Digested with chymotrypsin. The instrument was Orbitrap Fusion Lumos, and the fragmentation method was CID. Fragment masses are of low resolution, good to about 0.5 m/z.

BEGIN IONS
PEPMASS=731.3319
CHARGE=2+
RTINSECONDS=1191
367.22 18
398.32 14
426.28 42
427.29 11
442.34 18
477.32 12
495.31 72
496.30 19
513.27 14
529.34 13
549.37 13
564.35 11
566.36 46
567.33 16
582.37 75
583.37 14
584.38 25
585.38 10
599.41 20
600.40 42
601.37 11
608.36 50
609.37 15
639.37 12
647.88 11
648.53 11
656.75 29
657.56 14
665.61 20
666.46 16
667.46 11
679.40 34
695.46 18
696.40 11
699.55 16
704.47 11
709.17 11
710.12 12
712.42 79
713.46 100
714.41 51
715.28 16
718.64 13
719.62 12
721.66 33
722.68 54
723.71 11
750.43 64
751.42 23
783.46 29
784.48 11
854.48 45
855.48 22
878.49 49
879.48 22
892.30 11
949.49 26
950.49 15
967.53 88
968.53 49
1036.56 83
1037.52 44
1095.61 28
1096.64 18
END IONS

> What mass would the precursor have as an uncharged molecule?
Evaluating 2 × (m/z − 1.00728) gives 1460.649 Da.

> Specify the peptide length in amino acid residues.
It contains 14 residues.

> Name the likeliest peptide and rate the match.
* DNPVSAQAAIQSM[+15.9949]N, confident, 99%

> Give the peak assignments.
b10: 967.53
y10: 1036.56
b7: 712.42
y4: 495.31
y7: 750.43
precursor-H2O++: 722.68
y5: 608.36
y8: 878.49
b10 M+1: 968.53
b6-H2O: 566.36
b9: 854.48
y10 M+1: 1037.52
b4: 426.28
y6: 679.40
b8: 783.46
b11: 1095.61
y9: 949.49
b6: 584.38
y7 M+1: 751.42
b9 M+1: 855.48
y8 M+1: 879.48
y3: 367.22
b11 M+1: 1096.64
b7-NH3: 695.46
y5 M+1: 609.37
y9 M+1: 950.49
a4: 398.32
b5: 513.27
b4 M+1: 427.29
b8 M+1: 784.48
b6 M+1: 585.38

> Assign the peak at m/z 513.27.
It is b5 at m/z 513.27: the first 5 residues (DNPVS), charge 1+.

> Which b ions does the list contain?
b4, b5, b6, b7, b8, b9, b10 and b11.

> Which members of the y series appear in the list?
y3, y4, y5, y6, y7, y8, y9 and y10.

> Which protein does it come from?
CUGBP Elav-like family member 1 (CELF1, Q92879), residues 450 to 463.